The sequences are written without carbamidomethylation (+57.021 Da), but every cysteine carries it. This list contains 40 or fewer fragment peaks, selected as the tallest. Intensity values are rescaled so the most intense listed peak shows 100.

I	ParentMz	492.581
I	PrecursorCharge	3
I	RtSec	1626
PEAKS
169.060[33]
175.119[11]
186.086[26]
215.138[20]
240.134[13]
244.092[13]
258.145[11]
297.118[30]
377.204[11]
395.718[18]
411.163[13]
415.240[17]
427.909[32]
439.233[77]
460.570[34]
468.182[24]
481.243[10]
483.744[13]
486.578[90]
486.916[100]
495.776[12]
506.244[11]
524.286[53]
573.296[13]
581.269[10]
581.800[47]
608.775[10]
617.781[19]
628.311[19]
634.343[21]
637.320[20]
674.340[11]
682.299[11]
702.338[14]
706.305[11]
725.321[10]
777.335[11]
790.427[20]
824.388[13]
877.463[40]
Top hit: QGQDGLSGVKETEK
Reliability: 0.99
Next best: none found
Bond coverage: 10 of 13
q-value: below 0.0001
Protein: Endoplasmic reticulum resident protein 29 (Erp29, G3H284)
Protein's organism: Cricetulus griseus
Measured neutral mass: 1474.721 Da
Residues whose order the peaks leave open: G8-V9, T12-K14
Fragment assignments: 169.060 = b2-NH3; 186.086 = b2; 244.092 = internal QD; 258.145 = y2-H2O; 297.118 = b3-NH3; 377.204 = y3; 395.718 = y7++; 411.163 = b4-H2O; 439.233 = y8++; 468.182 = b5-H2O; 486.578 = p-H2O+++; 486.916 = p-H2O+++ isotope; 495.776 = y9++; 506.244 = y4; 524.286 = y10++; 581.269 = b6-H2O; 581.800 = y11++; 634.343 = y5; 637.320 = y12-NH3++; 674.340 = y13++; 725.321 = b8-H2O; 790.427 = y7; 824.388 = b9-H2O; 877.463 = y8

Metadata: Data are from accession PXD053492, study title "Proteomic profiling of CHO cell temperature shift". The sample derives from Cricetulus griseus. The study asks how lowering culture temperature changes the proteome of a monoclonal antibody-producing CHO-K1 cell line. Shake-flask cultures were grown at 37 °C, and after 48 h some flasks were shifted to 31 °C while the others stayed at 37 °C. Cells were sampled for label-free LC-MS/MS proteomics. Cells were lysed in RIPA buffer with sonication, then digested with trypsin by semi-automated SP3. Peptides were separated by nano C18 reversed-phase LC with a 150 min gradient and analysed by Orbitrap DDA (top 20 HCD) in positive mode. Experimental condition: strain: CHO-K1 (monoclonal antibody producing); material: cells; medium: SFM-II; treatment: temperature shift to 31 °C. Digestion: trypsin. Setup: Orbitrap Eclipse, HCD.